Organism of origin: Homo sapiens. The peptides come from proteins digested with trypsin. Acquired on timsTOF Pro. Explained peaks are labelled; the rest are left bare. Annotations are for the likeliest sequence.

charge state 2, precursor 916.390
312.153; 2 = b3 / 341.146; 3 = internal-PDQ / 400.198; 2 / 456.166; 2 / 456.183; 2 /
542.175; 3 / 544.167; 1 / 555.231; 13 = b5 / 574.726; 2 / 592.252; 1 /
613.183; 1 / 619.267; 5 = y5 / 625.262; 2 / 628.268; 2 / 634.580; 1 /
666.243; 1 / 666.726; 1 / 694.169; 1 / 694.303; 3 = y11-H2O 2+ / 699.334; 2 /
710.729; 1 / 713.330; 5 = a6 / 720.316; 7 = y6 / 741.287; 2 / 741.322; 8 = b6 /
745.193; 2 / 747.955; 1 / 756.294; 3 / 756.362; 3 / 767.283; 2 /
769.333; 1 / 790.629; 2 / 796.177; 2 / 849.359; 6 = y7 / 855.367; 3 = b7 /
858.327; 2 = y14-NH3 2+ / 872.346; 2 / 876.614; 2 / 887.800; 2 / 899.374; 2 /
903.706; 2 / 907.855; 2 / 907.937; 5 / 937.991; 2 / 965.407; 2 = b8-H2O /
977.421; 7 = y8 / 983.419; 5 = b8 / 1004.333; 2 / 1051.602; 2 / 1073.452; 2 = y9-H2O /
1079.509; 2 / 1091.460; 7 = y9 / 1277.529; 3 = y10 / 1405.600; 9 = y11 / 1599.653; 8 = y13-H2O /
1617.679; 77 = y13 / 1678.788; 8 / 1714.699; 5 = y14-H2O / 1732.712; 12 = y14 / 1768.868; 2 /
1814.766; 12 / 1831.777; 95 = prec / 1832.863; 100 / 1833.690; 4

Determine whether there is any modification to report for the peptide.
No modification to report.

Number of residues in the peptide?
It contains 15 residues.

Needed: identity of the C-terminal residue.
The residue is arginine (R).

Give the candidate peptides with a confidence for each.
#1 VDPDQWNQETGEEER - 99%

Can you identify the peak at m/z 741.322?
The peak at m/z 741.322 is b6: the first 6 residues (VDPDQW), charge 1+.

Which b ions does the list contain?
b3, b5, b6, b7 and b8.

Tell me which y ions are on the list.
y5, y6, y7, y8, y9, y10, y11, y13 and y14.